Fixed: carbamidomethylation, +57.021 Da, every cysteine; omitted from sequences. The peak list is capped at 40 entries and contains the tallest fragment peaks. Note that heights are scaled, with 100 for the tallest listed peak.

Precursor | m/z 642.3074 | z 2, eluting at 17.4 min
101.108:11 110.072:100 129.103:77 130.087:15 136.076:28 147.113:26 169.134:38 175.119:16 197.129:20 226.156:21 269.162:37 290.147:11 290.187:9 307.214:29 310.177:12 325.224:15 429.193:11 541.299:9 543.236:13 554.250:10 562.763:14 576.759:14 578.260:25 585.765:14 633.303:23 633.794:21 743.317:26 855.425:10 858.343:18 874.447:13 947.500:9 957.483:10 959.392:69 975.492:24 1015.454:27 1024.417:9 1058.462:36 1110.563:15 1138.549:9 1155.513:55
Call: KPVTDAENCHL (confidence 0.99)
Modifications: only the fixed ones; Formula: C53H86N16O19S; Precursor mass error: +2.1 ppm; Share of listed intensity explained: 66%; Bond coverage: 9 of 10; Source protein: Serotransferrin (TF, Q29443); Organism: Bos taurus; Measured neutral mass: 1282.600 Da; Termini: one end was not made by the enzyme; Residues whose order the peaks leave open: A6-E7
Peak annotations:
110.072,H immonium
959.392,y8
1155.513,y10
169.134,internal-PV-CO
269.162,y2
1058.462,y9
307.214,b3-H2O
1015.454,b9
743.317,y6
578.260,y10^2
633.303,p-H2O^2
633.794,p-NH3^2
226.156,b2
197.129,internal-PV
858.343,y7
325.224,b3
576.759,b10^2
543.236,y4
101.108,a1
429.193,y3
855.425,b8
541.299,b5

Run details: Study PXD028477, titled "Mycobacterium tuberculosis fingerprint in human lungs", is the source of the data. Species listed for the study: Homo sapiens and Mycobacterium tuberculosis H37Rv. Recorded for this sample: material: exhaled breath condensate; extract: total protein, trypsin digest. Protein digestion was performed with trypsin. The spectra were recorded on Q Exactive HF-X.